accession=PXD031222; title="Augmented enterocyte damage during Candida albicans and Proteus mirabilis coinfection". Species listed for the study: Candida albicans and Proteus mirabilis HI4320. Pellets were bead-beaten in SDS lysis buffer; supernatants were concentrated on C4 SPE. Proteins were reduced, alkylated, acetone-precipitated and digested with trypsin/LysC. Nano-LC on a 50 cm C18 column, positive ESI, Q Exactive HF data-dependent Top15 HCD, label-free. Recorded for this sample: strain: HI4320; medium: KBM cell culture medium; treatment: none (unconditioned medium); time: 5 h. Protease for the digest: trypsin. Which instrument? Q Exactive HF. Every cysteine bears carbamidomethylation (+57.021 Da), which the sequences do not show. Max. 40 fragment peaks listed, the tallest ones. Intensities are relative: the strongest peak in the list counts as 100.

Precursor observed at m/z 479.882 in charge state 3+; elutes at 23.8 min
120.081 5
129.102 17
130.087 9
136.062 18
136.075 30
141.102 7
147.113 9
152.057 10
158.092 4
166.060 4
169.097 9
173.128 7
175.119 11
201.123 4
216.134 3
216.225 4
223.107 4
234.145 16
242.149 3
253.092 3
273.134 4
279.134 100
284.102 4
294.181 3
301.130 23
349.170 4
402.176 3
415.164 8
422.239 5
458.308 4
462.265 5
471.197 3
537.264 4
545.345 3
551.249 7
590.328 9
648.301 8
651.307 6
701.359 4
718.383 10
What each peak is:
- 129.102: y1-18
- 130.087: y1-17
- 136.075: Y immonium
- 147.113: y1
- 216.134: y2-18
- 234.145: y2
- 273.134: a2
- 301.130: b2
- 349.170: y3
- 402.176: b3
- 415.164: int(DPAM)
- 471.197: b4-18
- 551.249: y5
- 648.301: y6
Possible sequences:
- YHTSVSDPAMDSK 99%
PTMs: none
Formula: C60H92N16O23S
Calculated monoisotopic mass: 1436.6242 Da
Matched intensity: 36%
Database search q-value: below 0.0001
Organism: Proteus mirabilis
Observed mass: 1436.624 Da
Further peaks fit a co-eluting peptide: GAIQQSLSR (2+, m/z 480.27): y1 175.119, b3 242.149, y4 462.265, y5 590.328, y6 718.383